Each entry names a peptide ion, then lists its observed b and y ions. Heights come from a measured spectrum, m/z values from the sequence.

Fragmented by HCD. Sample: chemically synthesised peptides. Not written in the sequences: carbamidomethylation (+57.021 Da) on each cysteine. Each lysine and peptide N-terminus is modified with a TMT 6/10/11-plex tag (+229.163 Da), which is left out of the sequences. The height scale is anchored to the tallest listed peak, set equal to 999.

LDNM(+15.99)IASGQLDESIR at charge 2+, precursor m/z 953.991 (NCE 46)
175.119 859 y(1)
288.203 140 y(2)
343.254 310 b(1)
375.235 400 y(3)
458.281 999 b(2)
504.278 959 y(4)
572.324 569 b(3)
619.305 80 y(5)
719.360 90 b(4)
732.389 40 y(6)
832.444 30 b(5)
860.447 20 y(7)
917.469 160 y(8)
1004.501 50 y(9)
1075.538 90 y(10)
1188.622 40 y(11)

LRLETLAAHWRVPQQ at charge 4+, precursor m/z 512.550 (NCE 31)
147.076 210 y(1)
250.181 10 b(2)^2
343.254 10 b(1)
371.245 30 b(4)^2
372.188 80 y(3)
412.254 100 b(9)^3
421.768 20 b(5)^2
471.256 20 y(4)
474.280 20 b(10)^3
475.751 50 y(7)^2
478.311 60 b(6)^2
513.829 250 b(7)^2
526.314 410 b(11)^3
549.348 679 b(8)^2
559.337 270 b(12)^3
591.688 140 b(13)^3
617.877 110 b(9)^2
627.357 70 y(5)
634.374 999 b(14)^3
813.437 200 y(6)
1026.651 10 b(7)
1097.688 30 b(8)

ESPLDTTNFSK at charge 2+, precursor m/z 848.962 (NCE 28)
359.213 470 b(1)
376.276 260 y(1)
446.245 539 b(2)
463.308 280 y(2)
543.298 30 b(3)
610.376 170 y(3)
626.343 70 y(9)^2
656.382 120 b(4)
669.859 80 y(10)^2
724.419 160 y(4)
771.409 999 b(5)
825.467 190 y(5)
872.456 80 b(6)
926.514 879 y(6)
973.504 90 b(7)
1041.541 180 y(7)
1087.547 110 b(8)
1154.625 70 y(8)
1234.615 90 b(9)
1251.678 470 y(9)
1321.647 70 b(10)
1338.710 330 y(10)

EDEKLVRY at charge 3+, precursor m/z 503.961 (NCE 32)
182.081 110 y(1)
338.182 80 y(2)
359.213 120 b(1)
454.300 200 y(5)^2
474.240 679 b(2)
480.774 659 b(4)^2
518.821 999 y(6)^2
537.316 959 b(5)^2
576.335 230 y(7)^2
586.850 979 b(6)^2
603.282 120 b(3)

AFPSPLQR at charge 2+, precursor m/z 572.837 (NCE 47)
175.119 759 y(1)
257.161 10 y(4)^2
301.207 999 b(1)
303.178 90 y(2)
416.262 20 y(3)
448.276 979 b(2)
513.314 210 y(4)
545.328 80 b(3)
600.346 70 y(5)
632.361 579 b(4)
697.399 250 y(6)
729.413 10 b(5)
842.497 20 b(6)
844.468 80 y(7)

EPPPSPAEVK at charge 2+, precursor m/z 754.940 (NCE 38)
359.213 919 b(1)
376.276 320 y(1)
386.742 240 y(5)^2
430.258 50 y(6)^2
456.266 250 b(2)
475.344 240 y(2)
478.784 100 y(7)^2
527.311 999 y(8)^2
553.318 20 b(3)
575.837 360 y(9)^2
604.387 130 y(3)
675.424 60 y(4)
737.403 30 b(5)
772.477 360 y(5)
859.509 100 y(6)
956.561 280 y(7)
1034.536 10 b(8)
1053.614 190 y(8)
1150.667 210 y(9)

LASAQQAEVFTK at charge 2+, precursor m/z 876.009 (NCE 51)
343.254 999 b(1)
376.276 230 y(1)
414.291 729 b(2)
477.323 130 y(2)
501.323 699 b(3)
572.361 320 b(4)
624.392 60 y(3)
700.419 230 b(5)
723.460 10 y(4)
828.478 110 b(6)
899.515 40 b(7)
1028.557 20 b(8)

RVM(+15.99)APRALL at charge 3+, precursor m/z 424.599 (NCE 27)
132.102 999 y(1)
569.377 999 y(5)
640.414 500 y(6)

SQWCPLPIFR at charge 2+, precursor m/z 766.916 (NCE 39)
175.119 999 y(1)
317.202 639 b(1)
322.187 220 y(2)
435.271 40 y(3)
445.261 819 b(2)
532.324 470 y(4)
631.340 400 b(3)
645.408 40 y(5)
742.461 519 y(6)
791.371 719 b(4)
888.424 80 b(5)
902.492 270 y(7)
1001.508 420 b(6)
1088.571 240 y(8)
1098.560 20 b(7)
1211.644 50 b(8)
1216.630 100 y(9)
1358.713 40 b(9)

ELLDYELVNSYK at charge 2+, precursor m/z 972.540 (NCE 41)
359.213 949 b(1)
376.276 400 y(1)
472.297 529 b(2)
539.339 210 y(2)
585.381 250 b(3)
626.371 210 y(3)
700.408 999 b(4)
740.414 240 y(4)
839.482 120 y(5)
863.471 230 b(5)
952.567 80 y(6)
992.514 529 b(6)
1081.609 40 y(7)
1105.598 200 b(7)
1204.666 60 b(8)
1244.672 50 y(8)
1318.709 10 b(9)
1359.699 30 y(9)
1472.783 20 y(10)

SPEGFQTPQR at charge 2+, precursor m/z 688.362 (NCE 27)
175.119 200 y(1)
317.202 999 b(1)
400.230 120 y(3)
501.278 40 y(4)
530.265 130 y(9)^2
543.298 190 b(3)
600.319 30 b(4)
629.337 30 y(5)
747.387 40 b(5)
776.405 10 y(6)
833.426 110 y(7)
875.446 50 b(6)
976.494 130 b(7)
1059.522 290 y(9)
1201.605 30 b(9)

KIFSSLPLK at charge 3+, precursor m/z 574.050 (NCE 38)
293.710 190 y(3)^2
294.218 150 b(1)^2
350.252 40 y(4)^2
350.760 130 b(2)^2
376.276 390 y(1)
424.294 220 b(3)^2
467.810 290 b(4)^2
489.360 170 y(2)
510.818 60 y(7)^2
511.326 759 b(5)^2
567.360 50 y(8)^2
567.868 490 b(6)^2
586.413 999 y(3)
587.428 290 b(1)
616.394 40 b(7)^2
672.936 40 b(8)^2
699.497 100 y(4)
700.512 60 b(2)
786.529 80 y(5)
847.581 30 b(3)
873.561 90 y(6)
934.613 30 b(4)
1020.629 70 y(7)
1021.645 130 b(5)
1133.713 30 y(8)
1134.729 90 b(6)

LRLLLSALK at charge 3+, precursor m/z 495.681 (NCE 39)
245.184 60 y(2)^2
250.181 370 b(2)^2
280.702 10 y(3)^2
306.723 80 b(3)^2
343.254 60 b(1)
363.265 230 b(4)^2
376.276 999 y(1)
419.807 210 b(5)^2
463.323 350 b(6)^2
489.360 899 y(2)
498.842 400 b(7)^2
499.355 250 b(2)
555.384 190 b(8)^2
560.397 470 y(3)
571.895 50 y(8)^2
612.439 30 b(3)
647.429 929 y(4)
725.523 70 b(4)
760.513 200 y(5)
838.608 70 b(5)
873.597 50 y(6)
925.640 50 b(6)
986.681 40 y(7)
996.677 110 b(7)
1109.761 60 b(8)

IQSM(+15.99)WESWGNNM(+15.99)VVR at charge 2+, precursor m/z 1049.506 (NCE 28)
175.119 500 y(1)
343.254 999 b(1)
471.313 666 b(2)
558.345 333 b(3)
705.380 333 b(4)
805.398 166 y(7)
991.478 166 y(8)
1020.502 333 b(6)
1078.510 166 y(9)